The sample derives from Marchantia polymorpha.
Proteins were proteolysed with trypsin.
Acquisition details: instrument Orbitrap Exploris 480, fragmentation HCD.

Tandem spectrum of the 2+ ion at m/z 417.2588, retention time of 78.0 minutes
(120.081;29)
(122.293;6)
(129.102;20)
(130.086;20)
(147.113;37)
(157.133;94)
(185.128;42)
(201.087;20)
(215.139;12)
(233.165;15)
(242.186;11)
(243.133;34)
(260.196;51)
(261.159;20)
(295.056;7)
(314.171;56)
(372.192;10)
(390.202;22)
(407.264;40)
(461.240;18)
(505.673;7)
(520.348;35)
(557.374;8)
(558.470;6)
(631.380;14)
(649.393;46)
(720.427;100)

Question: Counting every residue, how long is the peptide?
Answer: It has 7 residues.

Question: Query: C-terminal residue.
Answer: Lysine (K)

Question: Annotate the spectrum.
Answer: 147.113 -> y1 +K, 260.196 -> y2 +L, 407.264 -> y3 +F, 520.348 -> y4 +L, 649.393 -> y5 +E, 720.427 -> y6 +A, 185.128 -> b2 +LA, 314.171 -> b3 +E, 129.102 -> y1-H2O, 130.086 -> y1-NH3, 242.186 -> y2-H2O, 631.380 -> y5-H2O, 157.133 -> a2, 201.087 -> int AE, 215.139 -> int EL-CO, 233.165 -> int LF-CO, 243.133 -> int EL, 261.159 -> int LF, 372.192 -> int ELF-H2O, 390.202 -> int ELF, 461.240 -> int AELF, 120.081 -> Imm-F

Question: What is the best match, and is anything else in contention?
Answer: LAELFLK, probability 99%